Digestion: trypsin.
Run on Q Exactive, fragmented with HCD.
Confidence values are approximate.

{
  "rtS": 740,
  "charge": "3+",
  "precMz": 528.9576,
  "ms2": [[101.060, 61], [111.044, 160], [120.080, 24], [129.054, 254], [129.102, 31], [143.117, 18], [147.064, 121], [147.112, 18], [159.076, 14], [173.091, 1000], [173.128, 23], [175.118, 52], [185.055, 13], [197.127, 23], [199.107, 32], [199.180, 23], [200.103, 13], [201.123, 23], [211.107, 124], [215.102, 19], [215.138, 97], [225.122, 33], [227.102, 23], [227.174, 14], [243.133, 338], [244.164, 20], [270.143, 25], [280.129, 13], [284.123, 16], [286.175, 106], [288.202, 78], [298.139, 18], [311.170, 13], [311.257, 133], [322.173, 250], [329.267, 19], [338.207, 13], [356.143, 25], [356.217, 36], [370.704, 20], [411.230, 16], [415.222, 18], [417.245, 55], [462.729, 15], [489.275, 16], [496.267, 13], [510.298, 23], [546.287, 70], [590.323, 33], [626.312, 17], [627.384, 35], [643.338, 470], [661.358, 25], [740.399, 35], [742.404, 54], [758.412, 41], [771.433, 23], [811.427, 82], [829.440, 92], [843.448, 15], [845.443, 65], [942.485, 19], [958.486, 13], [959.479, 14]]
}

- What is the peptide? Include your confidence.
  1. KAQTVVDSLPEELR 0.99

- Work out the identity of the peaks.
  y(5)+	643.338
y(5)++	322.173
b(8)+	829.440
b(8)-H2O+	811.427
y(2)+	288.202
y(4)+	546.287
y(3)+	417.245
b(7)+	742.404
y(1)+	175.118
b(6)+	627.384
PEE internal	356.143
b(5)-H2O+	510.298
b(8)++	415.222
y(5)-NH3+	626.312
b(4)-H2O+	411.230
y(7)+	843.448
y(8)+	958.486
b(3)-NH3+	311.170

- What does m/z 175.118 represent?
  The ion observed at m/z 175.118 is y(1)+. It represents the last residue (R), charge 1+.

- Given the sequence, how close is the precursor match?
  Calculated m/z 528.9579 implies an error of -0.6 ppm.

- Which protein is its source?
  Protein disulfide-isomerase 1 (pdi1, Q86IA3, Dictyostelium discoideum), residues 293 to 306.

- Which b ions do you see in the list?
  b6, b7 and b8.